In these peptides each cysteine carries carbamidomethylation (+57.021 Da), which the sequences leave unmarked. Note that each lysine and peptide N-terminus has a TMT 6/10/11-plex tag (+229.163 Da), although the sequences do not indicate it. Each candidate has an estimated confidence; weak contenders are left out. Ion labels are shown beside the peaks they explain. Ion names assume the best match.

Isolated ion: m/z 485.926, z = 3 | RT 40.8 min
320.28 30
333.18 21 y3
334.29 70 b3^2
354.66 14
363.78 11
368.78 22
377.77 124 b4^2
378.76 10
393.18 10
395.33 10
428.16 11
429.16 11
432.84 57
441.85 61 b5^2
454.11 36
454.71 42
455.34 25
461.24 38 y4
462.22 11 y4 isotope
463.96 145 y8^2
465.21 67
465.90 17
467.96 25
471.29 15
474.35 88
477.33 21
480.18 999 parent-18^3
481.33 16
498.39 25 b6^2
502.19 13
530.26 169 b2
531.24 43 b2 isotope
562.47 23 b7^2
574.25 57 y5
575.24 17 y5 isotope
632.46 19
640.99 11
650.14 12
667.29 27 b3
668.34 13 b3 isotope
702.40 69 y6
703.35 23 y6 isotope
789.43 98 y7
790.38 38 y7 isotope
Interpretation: YHHSQLQGTR, confident
Modified residues: only the fixed ones; Calculated mass: 1454.7581 Da; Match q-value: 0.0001; Source protein: Aflatoxin B1 aldehyde reductase member 2 (Akr7a2, Q8CG45); Residues: 308-317; Organism: Rattus norvegicus; Peptide ends: one end was not made by the enzyme; Residues whose order the peaks leave open: Y1-H2, G8-R10

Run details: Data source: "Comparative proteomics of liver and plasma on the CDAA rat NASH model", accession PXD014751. organism=Rattus norvegicus. Proteins were proteolysed with trypsin. The instrument was Orbitrap Fusion Lumos, and the fragmentation method was CID. MS2 resolution: low (0.5 m/z tolerance).